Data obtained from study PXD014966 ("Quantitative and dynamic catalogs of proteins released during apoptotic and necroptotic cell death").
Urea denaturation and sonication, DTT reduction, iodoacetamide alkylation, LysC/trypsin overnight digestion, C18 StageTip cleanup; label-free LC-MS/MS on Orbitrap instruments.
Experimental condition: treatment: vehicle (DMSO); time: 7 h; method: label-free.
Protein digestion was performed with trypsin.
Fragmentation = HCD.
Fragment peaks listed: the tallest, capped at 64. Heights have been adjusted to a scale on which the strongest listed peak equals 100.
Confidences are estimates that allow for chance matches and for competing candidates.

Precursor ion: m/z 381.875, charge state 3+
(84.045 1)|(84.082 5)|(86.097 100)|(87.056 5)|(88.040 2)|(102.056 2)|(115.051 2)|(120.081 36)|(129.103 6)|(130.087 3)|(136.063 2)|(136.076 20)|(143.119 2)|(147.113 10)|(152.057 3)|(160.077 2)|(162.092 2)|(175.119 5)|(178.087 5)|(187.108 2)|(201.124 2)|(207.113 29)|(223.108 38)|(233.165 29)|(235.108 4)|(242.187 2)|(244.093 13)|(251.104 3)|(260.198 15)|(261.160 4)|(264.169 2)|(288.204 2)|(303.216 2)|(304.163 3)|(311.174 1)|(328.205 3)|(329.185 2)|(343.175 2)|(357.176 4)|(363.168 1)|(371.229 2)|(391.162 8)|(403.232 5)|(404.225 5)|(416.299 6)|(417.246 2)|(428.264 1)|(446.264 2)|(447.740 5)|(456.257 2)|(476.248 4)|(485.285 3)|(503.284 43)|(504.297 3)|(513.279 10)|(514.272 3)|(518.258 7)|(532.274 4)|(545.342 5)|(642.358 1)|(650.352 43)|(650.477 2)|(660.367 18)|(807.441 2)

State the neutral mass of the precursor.
It is 1142.603 Da, since (m/z − 1.00728) × 3 gives that value.

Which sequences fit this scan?
REGLGLDVER
Estimated probability: 99%

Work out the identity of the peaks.
84.045 (imm E-H2O); 86.097 (imm L/I); 88.040 (imm D); 102.056 (imm E); 175.119 (y1); 304.163 (y2); 343.175 (b3); 357.176 (EGLG internal); 403.232 (y3); 428.264 (a4); 456.257 (b4); 476.248 (b9-H2O^2); 485.285 (a5); 513.279 (b5); 518.258 (y4)

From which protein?
NF-kappa-B-repressing factor (NKRF, O15226), residues 588 to 597.

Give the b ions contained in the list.
b3, b4 and b5.

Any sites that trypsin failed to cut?
1 skipped, after R1.